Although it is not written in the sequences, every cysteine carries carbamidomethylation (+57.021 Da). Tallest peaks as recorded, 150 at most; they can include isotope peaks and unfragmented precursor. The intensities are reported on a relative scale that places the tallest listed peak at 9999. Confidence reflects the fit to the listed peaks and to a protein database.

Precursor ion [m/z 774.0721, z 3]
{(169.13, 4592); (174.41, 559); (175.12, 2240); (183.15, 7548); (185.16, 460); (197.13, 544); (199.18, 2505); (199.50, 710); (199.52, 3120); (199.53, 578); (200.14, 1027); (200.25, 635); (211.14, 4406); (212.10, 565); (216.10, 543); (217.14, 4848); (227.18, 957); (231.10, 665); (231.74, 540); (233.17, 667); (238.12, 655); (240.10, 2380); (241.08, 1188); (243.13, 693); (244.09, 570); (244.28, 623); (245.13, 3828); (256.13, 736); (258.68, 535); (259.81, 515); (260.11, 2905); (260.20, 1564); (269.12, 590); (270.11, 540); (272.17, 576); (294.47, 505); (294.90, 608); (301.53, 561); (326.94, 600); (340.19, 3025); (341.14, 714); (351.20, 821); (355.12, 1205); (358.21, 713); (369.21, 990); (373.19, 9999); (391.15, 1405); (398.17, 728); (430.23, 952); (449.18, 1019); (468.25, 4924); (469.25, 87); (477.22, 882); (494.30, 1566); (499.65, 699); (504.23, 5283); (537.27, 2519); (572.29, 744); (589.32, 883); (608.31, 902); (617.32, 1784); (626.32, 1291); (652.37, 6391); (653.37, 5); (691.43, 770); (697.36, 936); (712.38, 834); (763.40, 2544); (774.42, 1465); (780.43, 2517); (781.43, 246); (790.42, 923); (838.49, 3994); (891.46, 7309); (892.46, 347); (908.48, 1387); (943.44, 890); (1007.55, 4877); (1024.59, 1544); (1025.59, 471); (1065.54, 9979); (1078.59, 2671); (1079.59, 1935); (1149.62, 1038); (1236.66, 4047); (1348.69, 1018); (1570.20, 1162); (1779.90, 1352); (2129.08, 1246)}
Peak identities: 260.20 y2 +IK | 494.30 y4 +SF | 652.37 y6 +GT | 780.43 y7 +Q | 908.48 y8 +Q | 1007.55 y9 +V | 1078.59 y10 +A | 1149.62 y11 +A | 1236.66 y12 +S | 245.13 b2 +LM | 373.19 b3 +Q | 504.23 b4 +M | 617.32 b5 +I | 763.40 y7-17 | 891.46 y8-17 | 217.14 a2 | 589.32 a5 | 340.19 PIE internal | 391.15 MQM internal | 468.25 PIEQ internal | 626.32 PIEQSA internal | 469.25 PIEQ internal isotope | 653.37 y6 isotope | 781.43 y7 isotope | 892.46 y8-17 isotope | 1079.59 y10 isotope
Sequences that fit:
1) LMQMIPIEQSAAVQQGTSFIK	99%
PTMs: none; Formula: C102H170N26O31S2; Calculated monoisotopic mass: 2319.1967 Da; Precursor error: -0.9 ppm; Intensity explained: 47%; Bond coverage: 13 of 20; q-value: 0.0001; Protein's organism: Schistosoma mansoni; Order not fixed by the main ion series: L1-M2, P6-Q9, G16-T17, S18-F19, I20-K21

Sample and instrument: This sample is of Schistosoma mansoni origin. Conditions of this sample: material: esophageal fragment; time: adult, 45 days after mouse infection. Peptides were produced with trypsin as the protease.